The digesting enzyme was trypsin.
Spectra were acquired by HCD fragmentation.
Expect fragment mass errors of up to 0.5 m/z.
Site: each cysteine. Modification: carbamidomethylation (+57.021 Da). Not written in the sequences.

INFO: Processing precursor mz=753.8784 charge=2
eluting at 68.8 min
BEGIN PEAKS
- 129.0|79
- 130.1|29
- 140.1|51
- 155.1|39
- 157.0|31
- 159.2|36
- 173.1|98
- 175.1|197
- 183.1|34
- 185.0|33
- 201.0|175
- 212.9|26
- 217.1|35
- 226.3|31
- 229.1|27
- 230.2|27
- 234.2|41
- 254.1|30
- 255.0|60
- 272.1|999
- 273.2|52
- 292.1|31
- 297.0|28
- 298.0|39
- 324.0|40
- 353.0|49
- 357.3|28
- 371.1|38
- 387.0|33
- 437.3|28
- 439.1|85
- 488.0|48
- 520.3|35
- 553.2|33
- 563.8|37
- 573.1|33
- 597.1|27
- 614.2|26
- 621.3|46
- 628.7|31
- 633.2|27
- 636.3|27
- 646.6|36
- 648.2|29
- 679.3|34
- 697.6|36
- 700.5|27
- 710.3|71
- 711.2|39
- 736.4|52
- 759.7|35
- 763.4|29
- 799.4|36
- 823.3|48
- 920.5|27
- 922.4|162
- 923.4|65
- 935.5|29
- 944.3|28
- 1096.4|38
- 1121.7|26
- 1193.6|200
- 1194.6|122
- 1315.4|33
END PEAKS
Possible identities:
* EALPSWLHWDPR - 99%
PTMs: none
Elemental formula: C71H99N19O18
Matched intensity: 52%
Bonds covered: 7 of 11
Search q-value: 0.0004
Precursor neutral mass: 1505.742 Da
Ions assigned:
175.1,y1 +R
272.1,y2 +P
387.0,y3 +D
710.3,y5 +HW
823.3,y6 +L
1193.6,y9 +PSW
201.0,b2 +EA
157.0,y1-18
254.1,y2-18
183.1,b2-18
173.1,a2
159.2,immonium W
711.2,y5 13C
1194.6,y9 13C